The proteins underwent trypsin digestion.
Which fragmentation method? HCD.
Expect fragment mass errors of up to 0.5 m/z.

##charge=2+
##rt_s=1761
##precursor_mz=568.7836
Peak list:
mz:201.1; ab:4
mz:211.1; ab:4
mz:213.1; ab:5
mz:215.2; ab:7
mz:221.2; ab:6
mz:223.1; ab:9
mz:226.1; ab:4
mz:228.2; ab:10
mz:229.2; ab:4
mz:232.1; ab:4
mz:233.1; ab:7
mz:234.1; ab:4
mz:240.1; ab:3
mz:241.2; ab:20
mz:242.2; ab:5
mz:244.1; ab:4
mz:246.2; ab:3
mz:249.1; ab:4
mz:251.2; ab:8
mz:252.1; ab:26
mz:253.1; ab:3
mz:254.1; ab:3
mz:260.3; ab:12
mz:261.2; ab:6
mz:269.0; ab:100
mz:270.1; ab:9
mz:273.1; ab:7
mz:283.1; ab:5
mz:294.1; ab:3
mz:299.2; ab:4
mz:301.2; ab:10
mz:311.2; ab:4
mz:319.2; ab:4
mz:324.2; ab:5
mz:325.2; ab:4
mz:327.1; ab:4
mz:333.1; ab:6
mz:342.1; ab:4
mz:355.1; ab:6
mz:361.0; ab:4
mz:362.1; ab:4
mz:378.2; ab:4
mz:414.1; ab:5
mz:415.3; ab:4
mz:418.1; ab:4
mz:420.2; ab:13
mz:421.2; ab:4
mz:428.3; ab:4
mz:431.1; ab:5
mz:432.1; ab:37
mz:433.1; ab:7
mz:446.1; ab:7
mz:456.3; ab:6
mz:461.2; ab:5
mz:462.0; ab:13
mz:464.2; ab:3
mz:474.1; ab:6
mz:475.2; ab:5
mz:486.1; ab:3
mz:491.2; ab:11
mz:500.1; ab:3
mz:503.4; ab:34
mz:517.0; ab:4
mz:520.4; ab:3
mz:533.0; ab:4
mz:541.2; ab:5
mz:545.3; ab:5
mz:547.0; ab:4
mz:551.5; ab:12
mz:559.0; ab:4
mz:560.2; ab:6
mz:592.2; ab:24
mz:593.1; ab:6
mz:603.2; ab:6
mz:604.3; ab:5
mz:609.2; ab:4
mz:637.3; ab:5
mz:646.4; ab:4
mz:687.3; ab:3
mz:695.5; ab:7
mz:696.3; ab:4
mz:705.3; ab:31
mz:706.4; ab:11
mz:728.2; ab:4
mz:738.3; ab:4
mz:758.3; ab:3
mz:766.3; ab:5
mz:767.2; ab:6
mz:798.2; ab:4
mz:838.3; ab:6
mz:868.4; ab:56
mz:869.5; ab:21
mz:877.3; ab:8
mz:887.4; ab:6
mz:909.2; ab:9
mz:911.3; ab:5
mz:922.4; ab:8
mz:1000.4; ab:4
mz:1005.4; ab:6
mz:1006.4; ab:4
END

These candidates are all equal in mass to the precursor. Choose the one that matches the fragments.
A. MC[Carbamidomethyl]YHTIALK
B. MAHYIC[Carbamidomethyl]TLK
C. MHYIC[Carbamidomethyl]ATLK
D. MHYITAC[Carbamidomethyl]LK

Option: D; peptide: MHYITAC[Carbamidomethyl]LK.

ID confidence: 99%
Explained peaks: 241.2 a2 | 260.3 y2 | 269.0 b2 | 414.1 b3-H2O | 420.2 y3 | 421.2 y3 isotope | 432.1 b3 | 433.1 b3 isotope | 474.1 y4-NH3 | 491.2 y4 | 503.4 y8²⁺ | 545.3 b4 | 592.2 y5 | 593.1 y5 isotope | 687.3 y6-H2O | 705.3 y6 | 706.4 y6 isotope | 868.4 y7 | 869.5 y7 isotope | 877.3 b7